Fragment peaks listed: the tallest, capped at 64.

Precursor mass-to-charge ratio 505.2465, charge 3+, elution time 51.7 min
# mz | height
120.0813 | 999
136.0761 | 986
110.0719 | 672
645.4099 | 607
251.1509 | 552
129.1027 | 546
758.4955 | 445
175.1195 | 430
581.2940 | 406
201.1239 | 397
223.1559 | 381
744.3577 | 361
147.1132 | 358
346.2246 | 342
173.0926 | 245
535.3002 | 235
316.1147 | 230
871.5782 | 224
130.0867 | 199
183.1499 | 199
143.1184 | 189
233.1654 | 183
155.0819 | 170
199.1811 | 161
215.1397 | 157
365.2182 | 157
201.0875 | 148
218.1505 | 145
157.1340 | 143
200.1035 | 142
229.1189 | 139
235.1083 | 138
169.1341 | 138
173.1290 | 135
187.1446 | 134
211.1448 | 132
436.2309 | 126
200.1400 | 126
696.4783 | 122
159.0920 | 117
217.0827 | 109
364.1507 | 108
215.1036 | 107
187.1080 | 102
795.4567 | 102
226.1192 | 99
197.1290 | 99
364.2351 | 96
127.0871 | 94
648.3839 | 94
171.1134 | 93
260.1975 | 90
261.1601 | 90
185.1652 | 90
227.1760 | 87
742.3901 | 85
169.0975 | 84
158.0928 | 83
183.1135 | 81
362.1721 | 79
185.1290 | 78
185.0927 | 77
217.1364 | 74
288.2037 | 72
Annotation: 147.11 [y1], 218.15 [y2], 365.22 [y3], 183.11 [y3^2], 581.29 [y5], 744.36 [y6], 201.09 [b2], 316.11 [b3], 129.10 [y1-18], 130.09 [y1-17], 200.14 [y2-18], 201.12 [y2-17], 173.09 [a2], 364.15 [int SEF], 120.08 [immonium F], 136.08 [immonium Y]
Shortlist:
1) AEDIAGNVYSEFAK: 99%
Modified residues: none
Formula: C67H100N16O24
Monoisotopic mass: 1512.7096 Da
Mass error: +5.3 ppm
Bond coverage: 7 of 13
Precursor neutral mass: 1512.718 Da
Order taken from the database: A1-E2, I4-V8, S10-E11

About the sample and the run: Recorded for this sample: material: groundwater filter biomass (0.2 µm); setting: karstic carbonate rock aquifer groundwater; extract: phenol-chloroform protein extract, in-gel tryptic digest. Protease: trypsin. Tandem mass spectra were obtained on Q Exactive HF by means of HCD fragmentation.